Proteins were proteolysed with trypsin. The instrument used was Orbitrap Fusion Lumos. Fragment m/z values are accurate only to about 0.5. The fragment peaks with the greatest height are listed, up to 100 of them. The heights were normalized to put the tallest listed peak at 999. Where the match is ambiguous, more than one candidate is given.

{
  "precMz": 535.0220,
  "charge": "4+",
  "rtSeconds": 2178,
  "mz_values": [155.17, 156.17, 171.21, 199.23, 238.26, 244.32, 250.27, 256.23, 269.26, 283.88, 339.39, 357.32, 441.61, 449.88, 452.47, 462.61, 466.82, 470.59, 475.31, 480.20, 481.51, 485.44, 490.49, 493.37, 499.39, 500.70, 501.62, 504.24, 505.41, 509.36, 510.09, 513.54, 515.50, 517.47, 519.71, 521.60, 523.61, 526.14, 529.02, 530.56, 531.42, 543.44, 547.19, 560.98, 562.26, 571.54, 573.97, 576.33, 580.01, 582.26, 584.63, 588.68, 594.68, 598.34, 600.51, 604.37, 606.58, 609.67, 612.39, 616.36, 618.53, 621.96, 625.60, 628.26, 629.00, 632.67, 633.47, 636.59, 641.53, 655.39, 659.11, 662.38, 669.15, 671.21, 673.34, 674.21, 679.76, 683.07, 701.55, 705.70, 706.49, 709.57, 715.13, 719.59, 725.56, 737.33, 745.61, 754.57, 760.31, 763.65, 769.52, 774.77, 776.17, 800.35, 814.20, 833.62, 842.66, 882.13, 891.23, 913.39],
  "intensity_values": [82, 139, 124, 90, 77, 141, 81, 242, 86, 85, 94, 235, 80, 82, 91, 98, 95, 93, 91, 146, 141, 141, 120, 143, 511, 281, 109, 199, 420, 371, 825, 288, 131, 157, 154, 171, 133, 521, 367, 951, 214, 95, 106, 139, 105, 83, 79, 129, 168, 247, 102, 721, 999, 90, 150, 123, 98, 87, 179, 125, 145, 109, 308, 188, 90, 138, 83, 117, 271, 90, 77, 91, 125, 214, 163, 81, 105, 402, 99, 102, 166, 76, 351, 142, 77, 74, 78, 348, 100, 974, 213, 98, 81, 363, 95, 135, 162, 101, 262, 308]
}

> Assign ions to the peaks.
- 244.32: y2 +PK
- 499.39: y5 +PGT
- 600.51: y6 +T
- 737.33: y7 +H
- 715.13: y13++
- 763.65: y14++ +P
- 509.36: y14+++
- 814.20: y15++ +T
- 842.66: y16++ +G
- 891.23: y17++ +P
- 594.68: y17+++
- 199.23: b2 +TP
- 256.23: b3 +G
- 357.32: b4 +T
- 612.39: b7 +PGT
- 709.57: b8 +P
- 769.52: b15++
- 238.26: b3-H2O
- 493.37: b6-H2O
- 171.21: a2
- 530.56: precursor-H2O++++

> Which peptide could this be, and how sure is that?
TPGTPGTPSYSRTPHTPGTPK (99%)

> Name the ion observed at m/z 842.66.
Peak at m/z 842.66, assigned y16++: the last 16 residues (GTPSYSRTPHTPGTPK), charge 2+.